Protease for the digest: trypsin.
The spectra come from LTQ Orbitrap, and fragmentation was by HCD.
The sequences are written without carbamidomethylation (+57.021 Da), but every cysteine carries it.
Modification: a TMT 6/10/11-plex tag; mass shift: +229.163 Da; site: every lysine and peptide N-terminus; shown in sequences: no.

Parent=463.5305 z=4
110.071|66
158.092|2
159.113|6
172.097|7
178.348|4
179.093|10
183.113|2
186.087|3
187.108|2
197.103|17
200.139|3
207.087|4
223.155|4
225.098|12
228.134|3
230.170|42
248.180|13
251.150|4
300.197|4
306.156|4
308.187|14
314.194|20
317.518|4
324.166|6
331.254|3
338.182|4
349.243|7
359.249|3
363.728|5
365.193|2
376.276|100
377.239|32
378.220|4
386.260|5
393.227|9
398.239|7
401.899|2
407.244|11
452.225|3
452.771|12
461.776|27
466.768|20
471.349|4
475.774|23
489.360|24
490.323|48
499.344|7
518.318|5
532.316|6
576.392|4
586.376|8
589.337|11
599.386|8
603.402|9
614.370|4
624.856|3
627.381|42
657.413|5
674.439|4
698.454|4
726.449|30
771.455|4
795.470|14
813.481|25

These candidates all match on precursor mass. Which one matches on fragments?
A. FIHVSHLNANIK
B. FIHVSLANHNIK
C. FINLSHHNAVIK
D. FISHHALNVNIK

Answer: A
Matched b and y ions: 18 for A, 12 for B, 4 for C and 6 for D.

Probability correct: 99%
Peak labels:
  110.071 imm H
  158.092 internal-NA-CO
  159.113 internal-VS-CO
  186.087 internal-NA
  187.108 internal-VS
  197.103 internal-SH-CO
  200.139 internal-LN-CO
  207.087 internal-SH-H2O
  223.155 internal-IH-CO
  225.098 internal-SH
  228.134 internal-LN
  230.170 intact tag
  251.150 internal-IH
  306.156 internal-HVS-H2O
  314.194 b3 2+
  317.518 b6 3+
  324.166 internal-HVS
  338.182 internal-SHL
  349.243 a1
  359.249 y1-NH3
  363.728 b4 2+
  365.193 internal-HLN
  376.276 y1
  377.239 b1
  393.227 b8 3+
  398.239 b5-H2O 2+
  407.244 b5 2+
  452.225 internal-SHLN
  466.768 b6-H2O 2+
  471.349 y2-H2O
  475.774 b6 2+
  489.360 y2
  490.323 b2
  532.316 b7 2+
  586.376 y3-NH3
  589.337 b8 2+
  599.386 a3
  603.402 y3
  624.856 b9 2+
  627.381 b3
  657.413 y4-NH3
  674.439 y4
  698.454 a4
  726.449 b4
  771.455 y5-NH3
  795.470 b5-H2O
  813.481 b5